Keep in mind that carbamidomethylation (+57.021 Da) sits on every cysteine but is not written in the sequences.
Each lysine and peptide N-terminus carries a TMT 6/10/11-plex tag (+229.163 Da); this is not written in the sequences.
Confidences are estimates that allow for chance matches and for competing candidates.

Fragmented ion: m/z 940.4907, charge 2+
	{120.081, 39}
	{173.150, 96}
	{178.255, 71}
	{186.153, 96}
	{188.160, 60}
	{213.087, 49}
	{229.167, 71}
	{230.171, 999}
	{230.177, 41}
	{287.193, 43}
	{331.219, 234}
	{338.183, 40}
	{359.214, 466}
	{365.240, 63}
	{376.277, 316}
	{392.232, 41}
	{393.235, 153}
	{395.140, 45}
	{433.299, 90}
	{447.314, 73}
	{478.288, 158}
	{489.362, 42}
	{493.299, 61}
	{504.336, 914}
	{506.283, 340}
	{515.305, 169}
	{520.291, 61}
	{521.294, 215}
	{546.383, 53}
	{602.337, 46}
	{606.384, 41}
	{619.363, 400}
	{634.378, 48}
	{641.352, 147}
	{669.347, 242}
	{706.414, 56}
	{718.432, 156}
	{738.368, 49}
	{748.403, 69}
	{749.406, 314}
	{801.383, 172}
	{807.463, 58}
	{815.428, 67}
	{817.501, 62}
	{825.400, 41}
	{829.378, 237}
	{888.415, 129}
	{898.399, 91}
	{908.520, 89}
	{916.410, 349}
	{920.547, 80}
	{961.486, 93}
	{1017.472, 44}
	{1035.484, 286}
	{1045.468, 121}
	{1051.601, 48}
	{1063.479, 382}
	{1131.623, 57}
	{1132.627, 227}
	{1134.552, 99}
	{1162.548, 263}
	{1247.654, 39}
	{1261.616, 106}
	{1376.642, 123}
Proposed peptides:
1. EFYCSFVVN[+0.9840]GAK (99%)
Modifications: deamidation on N9
Calculated monoisotopic mass: 1878.9592 Da
Mass error: +4.1 ppm
Cleavages seen: 11 of 11
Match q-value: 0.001
Protein match: Succinate--CoA ligase (ADP-forming) (Dhaf_3089, B8G051)
Labelled peaks:
immonium F 120.081
tag ion 230.171
a1 331.219
b1 359.214
y1 376.277
CSF internal 395.140
y2 447.314
a2 478.288
y3 504.336
b2 506.283
y4-NH3 602.337
y4 619.363
a3 641.352
b3 669.347
y5 718.432
a4 801.383
y6 817.501
b4 829.378
a5 888.415
b5-H2O 898.399
b5 916.410
a6 1035.484
b6-H2O 1045.468
y8 1051.601
b6 1063.479
a7 1134.552
b7 1162.548
b8 1261.616
b9 1376.642

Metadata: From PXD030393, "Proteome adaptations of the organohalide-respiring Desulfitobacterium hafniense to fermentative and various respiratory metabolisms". The sample analysed here came from Desulfitobacterium hafniense DCB-2. The sample: strain: DCB-2; material: cells; extract: OFF-Gel peptide fraction; fraction: 01. Cleavage enzyme: trypsin. Instrument = Orbitrap Fusion Lumos; fragmentation = HCD.